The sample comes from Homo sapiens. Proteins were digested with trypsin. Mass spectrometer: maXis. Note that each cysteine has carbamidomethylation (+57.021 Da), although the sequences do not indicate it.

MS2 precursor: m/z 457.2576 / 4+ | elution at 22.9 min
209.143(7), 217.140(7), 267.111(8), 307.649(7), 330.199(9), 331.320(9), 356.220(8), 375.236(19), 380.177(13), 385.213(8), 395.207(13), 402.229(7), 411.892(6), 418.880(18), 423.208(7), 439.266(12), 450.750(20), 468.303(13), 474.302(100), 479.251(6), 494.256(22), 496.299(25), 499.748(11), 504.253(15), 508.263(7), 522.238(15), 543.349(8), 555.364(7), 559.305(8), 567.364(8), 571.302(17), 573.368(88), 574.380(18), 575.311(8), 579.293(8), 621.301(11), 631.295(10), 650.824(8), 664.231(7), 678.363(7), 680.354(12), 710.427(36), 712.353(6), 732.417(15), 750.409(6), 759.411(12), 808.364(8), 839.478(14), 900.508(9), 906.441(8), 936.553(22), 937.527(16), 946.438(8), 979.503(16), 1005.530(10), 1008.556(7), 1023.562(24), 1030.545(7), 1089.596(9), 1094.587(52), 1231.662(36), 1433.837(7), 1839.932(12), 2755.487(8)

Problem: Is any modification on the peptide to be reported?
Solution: None to report.

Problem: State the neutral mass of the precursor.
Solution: The neutral mass is 1825.001 Da, from (m/z − 1.00728) × 4.

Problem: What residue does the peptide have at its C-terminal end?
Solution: R (arginine).

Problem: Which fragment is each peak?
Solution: 375.24 is y3 +VTR | 474.30 is y4 +V | 573.37 is y5 +V | 710.43 is y6 +H | 839.48 is y7 +E | 1023.56 is y9 +SP | 1094.59 is y10 +A | 1231.66 is y11 +H | 496.30 is b4 | 732.42 is b6 +VH | 402.23 is b7++ +A | 555.36 is y5-H2O | 1005.53 is y9-H2O

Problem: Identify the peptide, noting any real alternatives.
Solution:
1. PLVWVHASPEHVVVTR [98%]

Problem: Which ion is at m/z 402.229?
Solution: m/z 402.229 is labelled b7++, which refers to the first 7 residues (PLVWVHA), charge 2+.

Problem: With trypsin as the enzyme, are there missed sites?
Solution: There are none.